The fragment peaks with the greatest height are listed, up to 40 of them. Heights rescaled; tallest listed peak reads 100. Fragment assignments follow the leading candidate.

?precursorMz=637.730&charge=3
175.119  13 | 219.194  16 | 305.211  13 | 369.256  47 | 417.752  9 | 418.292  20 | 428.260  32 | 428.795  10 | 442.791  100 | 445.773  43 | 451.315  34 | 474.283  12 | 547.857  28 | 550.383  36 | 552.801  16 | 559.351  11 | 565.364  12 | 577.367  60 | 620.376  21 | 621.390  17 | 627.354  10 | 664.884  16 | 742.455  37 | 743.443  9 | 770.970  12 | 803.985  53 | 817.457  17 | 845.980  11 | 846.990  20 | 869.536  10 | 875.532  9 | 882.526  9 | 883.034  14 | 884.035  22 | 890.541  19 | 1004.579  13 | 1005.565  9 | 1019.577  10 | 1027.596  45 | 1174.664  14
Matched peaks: [(175.119, "y1"), (428.260, "y4"), (817.457, "y7"), (1027.596, "y9"), (1174.664, "y10"), (369.256, "b1++"), (442.791, "b2++"), (547.857, "b4++"), (621.390, "b5++"), (742.455, "b7++"), (770.970, "b8++"), (305.211, "tag ion")]
Hits:
#1 [iTRAQ8plex]-K[iTRAQ8plex]FPLFLEGPVR 0.99
Matched intensity: 41%; Bonds covered: 7 of 10; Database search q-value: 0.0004; Protein: Uncharacterized protein (PHATRDRAFT_54686, B7G2A6); Measured neutral mass: 1910.168 Da; Order taken from the database: P3-L4, L6-E7, P9-V10

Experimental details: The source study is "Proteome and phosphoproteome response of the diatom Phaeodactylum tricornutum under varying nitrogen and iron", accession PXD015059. Species sampled: Phaeodactylum tricornutum. Proteins were subjected to digestion with trypsin. MS instrument: LTQ Orbitrap Velos.